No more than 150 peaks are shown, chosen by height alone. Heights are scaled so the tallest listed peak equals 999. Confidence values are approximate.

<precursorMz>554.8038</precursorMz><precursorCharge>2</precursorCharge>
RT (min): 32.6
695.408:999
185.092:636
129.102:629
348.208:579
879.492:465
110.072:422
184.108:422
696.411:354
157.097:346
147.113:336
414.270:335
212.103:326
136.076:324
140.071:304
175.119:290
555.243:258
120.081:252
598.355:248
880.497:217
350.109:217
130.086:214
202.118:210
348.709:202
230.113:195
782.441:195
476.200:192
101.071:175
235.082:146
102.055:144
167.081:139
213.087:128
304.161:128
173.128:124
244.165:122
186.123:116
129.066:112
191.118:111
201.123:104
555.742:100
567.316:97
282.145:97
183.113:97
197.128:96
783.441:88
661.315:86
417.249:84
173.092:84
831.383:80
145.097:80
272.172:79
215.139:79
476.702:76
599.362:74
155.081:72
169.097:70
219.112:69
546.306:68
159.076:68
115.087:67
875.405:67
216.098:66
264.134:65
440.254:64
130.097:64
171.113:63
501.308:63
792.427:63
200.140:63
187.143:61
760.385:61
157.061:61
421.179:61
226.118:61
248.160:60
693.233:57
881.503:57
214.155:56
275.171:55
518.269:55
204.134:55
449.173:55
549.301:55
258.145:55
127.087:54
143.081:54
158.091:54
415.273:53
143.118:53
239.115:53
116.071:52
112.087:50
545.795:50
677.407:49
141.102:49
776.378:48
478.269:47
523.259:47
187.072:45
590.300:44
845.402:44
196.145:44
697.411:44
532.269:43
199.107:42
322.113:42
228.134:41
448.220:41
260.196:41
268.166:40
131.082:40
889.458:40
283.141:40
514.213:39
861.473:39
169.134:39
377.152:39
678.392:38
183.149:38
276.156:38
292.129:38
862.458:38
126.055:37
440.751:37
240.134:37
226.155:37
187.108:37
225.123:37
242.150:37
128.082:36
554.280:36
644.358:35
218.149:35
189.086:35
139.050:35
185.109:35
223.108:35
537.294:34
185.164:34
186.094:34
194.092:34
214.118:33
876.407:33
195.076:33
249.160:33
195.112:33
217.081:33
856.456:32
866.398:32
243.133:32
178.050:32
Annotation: 147.11 is y1 +K, 260.20 is y2 +L, 414.27 is y4 +PG, 501.31 is y5 +S, 598.36 is y6 +P, 695.41 is y7 +P, 348.21 is y7^2+, 782.44 is y8 +S, 879.49 is y9 +P, 440.25 is y9^2+, 230.11 is b2 +QT, 129.10 is y1-H2O, 130.09 is y1-NH3, 242.15 is y5-H2O^2+, 862.46 is y9-NH3, 212.10 is b2-H2O, 213.09 is b2-NH3, 101.07 is a1, 202.12 is a2, 545.80 is prec-H2O^2+, 264.13 is int. PSP-H2O, 268.17 is int. PGL, 282.15 is int. PSP, 549.30 is int. PPSPGL, 348.71 is y7^2+ 13C, 415.27 is y4 13C, 599.36 is y6 13C, 696.41 is y7 13C, 697.41 is y7 13C2, 783.44 is y8 13C, 880.50 is y9 13C, 881.50 is y9 13C2
Matches:
* QTPSPPSPGLK, near certain, 99%
Modified residues: none | Molecular formula: C49H81N13O16 | Monoisotopic mass: 1107.5924 Da | Matched intensity: 40% | Neutral mass: 1107.593 Da | Residues the ladder does not order: Q1-T2, P8-G9

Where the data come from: The sample analysed here came from Drosophila melanogaster. Proteins were digested with trypsin. Setup: Q Exactive, HCD.